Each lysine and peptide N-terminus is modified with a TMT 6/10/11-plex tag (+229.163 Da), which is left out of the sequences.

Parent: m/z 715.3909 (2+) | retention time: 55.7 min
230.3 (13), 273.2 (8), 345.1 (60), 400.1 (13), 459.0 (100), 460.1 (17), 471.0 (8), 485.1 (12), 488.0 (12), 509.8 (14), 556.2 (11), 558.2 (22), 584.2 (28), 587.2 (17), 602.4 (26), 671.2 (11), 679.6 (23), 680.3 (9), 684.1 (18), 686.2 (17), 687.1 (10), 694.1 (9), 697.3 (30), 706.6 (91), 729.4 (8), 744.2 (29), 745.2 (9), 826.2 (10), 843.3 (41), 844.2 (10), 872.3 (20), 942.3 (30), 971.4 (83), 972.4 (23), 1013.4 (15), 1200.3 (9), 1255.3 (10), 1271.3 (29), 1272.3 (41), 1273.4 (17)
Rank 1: GGDVWVVAQNR (confidence 99%)
PTMs: only the fixed ones | Elemental formula: C60[13C]4H101N18[15N]O18 | Error: -0.3 ppm | Share of listed intensity explained: 58% | Bonds covered: 6 of 10 | From protein: GTP-binding protein 10 (GTPBP10, A4D1E9) | Order not shown by the fragments: G1-D3, Q9-R11
Interpreted peaks: 488.0 y4, 587.2 y5, 686.2 y6, 872.3 y7, 971.4 y8, 459.0 b3, 558.2 b4, 744.2 b5, 843.3 b6, 942.3 b7, 1013.4 b8, 400.1 y3-17, 471.0 y4-17, 706.6 precursor-18^2, 460.1 b3+i, 745.2 b5+i, 844.2 b6+i, 972.4 y8+i

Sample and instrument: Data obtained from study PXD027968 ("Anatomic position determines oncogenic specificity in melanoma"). Material from Homo sapiens was analysed. Cell lysis, anti-V5 immunoprecipitation on Protein G beads, on-bead trypsin/LysC digestion, TMT11-plex labelling, high-pH reversed-phase fractionation into 4 fractions; EASY-nLC 1200 with Orbitrap Fusion Lumos, MS3 SPS. The digestion used trypsin. Fragmentation by CID; spectra measured on Orbitrap Fusion Lumos. The fragment scans are low resolution (about ±0.5 m/z).